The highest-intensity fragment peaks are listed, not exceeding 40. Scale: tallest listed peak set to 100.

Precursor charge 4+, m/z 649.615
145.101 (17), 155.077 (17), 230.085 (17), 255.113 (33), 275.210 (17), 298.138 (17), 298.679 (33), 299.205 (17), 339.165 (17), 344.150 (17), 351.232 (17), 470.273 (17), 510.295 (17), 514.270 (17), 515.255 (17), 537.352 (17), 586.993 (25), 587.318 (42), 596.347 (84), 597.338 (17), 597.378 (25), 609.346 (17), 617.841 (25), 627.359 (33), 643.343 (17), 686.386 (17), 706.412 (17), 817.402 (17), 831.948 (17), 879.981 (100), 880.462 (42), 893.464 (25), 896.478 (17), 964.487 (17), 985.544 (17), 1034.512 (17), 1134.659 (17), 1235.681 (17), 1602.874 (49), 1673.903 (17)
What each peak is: y11++ at 617.841, y16++ at 879.981, y16+++ at 586.993, b6 at 627.359, b11 at 1134.659, y11-NH3++ at 609.346, b7-H2O at 706.412
Assignment: LVELATPIPAEVQAAQSEVKLFNK (low)

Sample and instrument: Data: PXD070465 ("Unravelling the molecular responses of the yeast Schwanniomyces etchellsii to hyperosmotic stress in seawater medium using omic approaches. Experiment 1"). Sample details: organism: Schwanniomyces etchellsii; strain: CECT 11406; material: yeast cells. For digestion, trypsin was used. Mass spectrometer: TripleTOF 6600+.